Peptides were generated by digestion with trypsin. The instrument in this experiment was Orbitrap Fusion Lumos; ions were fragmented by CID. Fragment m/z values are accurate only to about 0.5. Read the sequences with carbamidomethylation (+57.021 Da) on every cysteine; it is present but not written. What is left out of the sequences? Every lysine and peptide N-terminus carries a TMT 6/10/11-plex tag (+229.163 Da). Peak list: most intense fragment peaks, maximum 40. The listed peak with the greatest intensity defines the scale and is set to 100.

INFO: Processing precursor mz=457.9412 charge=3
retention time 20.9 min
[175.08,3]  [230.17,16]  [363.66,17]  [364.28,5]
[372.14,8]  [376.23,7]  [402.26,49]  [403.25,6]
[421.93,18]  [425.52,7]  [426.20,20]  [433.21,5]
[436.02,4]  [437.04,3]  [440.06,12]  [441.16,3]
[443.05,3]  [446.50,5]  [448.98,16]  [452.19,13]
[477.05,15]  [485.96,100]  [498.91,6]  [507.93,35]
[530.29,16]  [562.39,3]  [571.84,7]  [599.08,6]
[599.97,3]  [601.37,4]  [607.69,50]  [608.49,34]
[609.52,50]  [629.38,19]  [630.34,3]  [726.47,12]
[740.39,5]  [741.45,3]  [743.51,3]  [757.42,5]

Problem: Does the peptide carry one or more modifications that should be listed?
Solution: The answer is no.

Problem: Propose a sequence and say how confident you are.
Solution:
* GDQVPNRK - 98%

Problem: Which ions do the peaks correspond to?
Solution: y4^2 at 372.14, y1 at 376.23, b2 at 402.26, b2 13C at 403.25, y5^2 at 421.93, precursor-H2O^3 at 452.19, y6^2 at 485.96, b7^2 at 498.91, b3 at 530.29, b4 at 629.38, b4 13C at 630.34, b5 at 726.47, y4 at 743.51

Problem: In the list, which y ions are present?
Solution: y1, y4, y5 and y6.